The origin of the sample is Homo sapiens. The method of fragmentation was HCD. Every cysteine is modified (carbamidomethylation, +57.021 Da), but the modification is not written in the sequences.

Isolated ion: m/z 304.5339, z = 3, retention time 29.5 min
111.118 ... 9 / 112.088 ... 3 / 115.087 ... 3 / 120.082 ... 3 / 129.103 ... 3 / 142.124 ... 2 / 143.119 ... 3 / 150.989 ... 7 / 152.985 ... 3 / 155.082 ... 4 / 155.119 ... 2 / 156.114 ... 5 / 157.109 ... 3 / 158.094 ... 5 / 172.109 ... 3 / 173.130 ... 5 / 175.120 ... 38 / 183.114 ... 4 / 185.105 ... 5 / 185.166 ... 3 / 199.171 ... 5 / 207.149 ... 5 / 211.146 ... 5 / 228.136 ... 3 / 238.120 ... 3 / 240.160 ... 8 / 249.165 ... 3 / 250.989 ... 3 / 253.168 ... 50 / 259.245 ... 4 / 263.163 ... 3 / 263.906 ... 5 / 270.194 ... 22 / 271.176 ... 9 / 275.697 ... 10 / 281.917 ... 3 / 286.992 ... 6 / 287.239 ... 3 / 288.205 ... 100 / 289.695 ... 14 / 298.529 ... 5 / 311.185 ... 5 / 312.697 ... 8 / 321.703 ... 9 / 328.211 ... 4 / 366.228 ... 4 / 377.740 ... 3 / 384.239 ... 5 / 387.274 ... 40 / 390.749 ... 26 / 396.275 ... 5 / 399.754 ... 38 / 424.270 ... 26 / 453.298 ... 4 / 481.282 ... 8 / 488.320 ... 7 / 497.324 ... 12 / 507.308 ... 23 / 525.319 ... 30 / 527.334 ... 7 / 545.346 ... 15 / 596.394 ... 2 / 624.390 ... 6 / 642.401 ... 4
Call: IRPGTVLR
Match confidence: 0.99
Modifications: none | Calculated monoisotopic mass: 910.5712 Da | Precursor error: +9.5 ppm | Intensity explained: 75% | From protein: Galectin-7 (LGALS7, P47929) | Neutral mass: 910.580 Da
Ions assigned: 112.09 -> imm R-NH3, 155.08 -> int(PG), 157.11 -> y1-H2O, 158.09 -> y1-NH3, 175.12 -> y1, 253.17 -> b2-NH3, 263.16 -> b5++, 270.19 -> b2, 271.18 -> y2-NH3, 288.21 -> y2, 298.53 -> parent-H2O+++, 311.19 -> int(RPG), 312.70 -> b6++, 321.70 -> y6++, 387.27 -> y3, 390.75 -> y7-H2O++, 396.28 -> a4, 399.75 -> y7++, 424.27 -> b4, 488.32 -> y4, 497.32 -> a5, 507.31 -> b5-H2O, 525.32 -> b5, 527.33 -> y5-H2O, 545.35 -> y5, 596.39 -> a6, 624.39 -> b6, 642.40 -> y6